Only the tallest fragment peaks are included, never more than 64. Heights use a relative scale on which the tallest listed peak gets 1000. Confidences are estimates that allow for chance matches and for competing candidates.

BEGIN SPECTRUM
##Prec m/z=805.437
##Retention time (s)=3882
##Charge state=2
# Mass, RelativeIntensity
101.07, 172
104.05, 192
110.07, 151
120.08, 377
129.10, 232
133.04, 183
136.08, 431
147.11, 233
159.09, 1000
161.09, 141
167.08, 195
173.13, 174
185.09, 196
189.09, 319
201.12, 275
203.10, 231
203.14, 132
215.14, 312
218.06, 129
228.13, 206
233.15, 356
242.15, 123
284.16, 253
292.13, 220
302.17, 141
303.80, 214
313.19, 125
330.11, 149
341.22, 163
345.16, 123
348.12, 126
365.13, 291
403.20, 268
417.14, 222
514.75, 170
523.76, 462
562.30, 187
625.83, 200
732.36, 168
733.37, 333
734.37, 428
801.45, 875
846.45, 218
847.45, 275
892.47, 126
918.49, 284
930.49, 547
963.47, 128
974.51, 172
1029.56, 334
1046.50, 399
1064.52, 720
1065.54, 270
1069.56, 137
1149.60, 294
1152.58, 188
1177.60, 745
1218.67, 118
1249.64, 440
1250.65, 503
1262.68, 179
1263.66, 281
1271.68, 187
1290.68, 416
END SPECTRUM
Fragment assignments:
mz,ion
104.05,immonium M
136.08,immonium Y
215.14,y2-H2O
233.15,y2
302.17,y3-H2O
523.76,b10-H2O 2+
847.45,y8-H2O
963.47,b9
1046.50,b10-H2O
1064.52,b10
1177.60,b11
1262.68,a12
1290.68,b12
ID: YIRPTGGMSTIISTL
How sure: 0.75
Could also be: nothing close

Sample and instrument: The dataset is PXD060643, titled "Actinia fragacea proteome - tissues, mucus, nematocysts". Sample: Actinia fragacea. The sample: extract: SDT buffer protein extract, trypsin digest. Proteins were subjected to digestion with trypsin. Recorded with HCD fragmentation (instrument: Q Exactive HF).